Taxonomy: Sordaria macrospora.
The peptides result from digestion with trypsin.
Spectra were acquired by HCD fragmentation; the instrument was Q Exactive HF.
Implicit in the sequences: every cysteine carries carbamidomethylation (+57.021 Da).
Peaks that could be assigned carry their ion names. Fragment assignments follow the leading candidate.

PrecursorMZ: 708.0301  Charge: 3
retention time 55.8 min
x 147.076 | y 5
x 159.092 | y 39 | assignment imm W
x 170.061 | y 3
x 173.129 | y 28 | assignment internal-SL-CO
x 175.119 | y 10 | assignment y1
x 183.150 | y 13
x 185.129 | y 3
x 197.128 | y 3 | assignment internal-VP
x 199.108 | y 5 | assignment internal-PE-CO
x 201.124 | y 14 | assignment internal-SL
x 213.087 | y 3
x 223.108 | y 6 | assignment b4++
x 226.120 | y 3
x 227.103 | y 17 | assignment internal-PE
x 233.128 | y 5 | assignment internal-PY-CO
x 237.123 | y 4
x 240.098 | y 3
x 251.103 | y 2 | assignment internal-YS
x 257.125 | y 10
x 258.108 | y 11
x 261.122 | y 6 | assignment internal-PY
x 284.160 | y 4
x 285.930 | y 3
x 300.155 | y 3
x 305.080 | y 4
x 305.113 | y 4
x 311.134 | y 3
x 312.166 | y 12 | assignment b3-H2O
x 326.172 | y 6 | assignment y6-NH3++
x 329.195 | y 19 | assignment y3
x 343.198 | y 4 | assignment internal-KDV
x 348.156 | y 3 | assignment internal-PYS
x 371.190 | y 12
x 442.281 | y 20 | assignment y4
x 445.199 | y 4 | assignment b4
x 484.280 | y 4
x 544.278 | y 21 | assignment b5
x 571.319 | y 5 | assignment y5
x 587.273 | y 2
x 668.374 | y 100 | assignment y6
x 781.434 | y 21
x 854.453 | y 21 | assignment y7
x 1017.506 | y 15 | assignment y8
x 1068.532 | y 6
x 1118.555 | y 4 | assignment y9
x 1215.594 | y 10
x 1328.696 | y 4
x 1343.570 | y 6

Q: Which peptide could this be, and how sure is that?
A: {"SNKDVPYSLTYWPEIPGR": "99%"}

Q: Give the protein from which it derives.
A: Glutathione S-transferase (SMACR_12864, A0A8S8ZIX0), residues 81 to 98.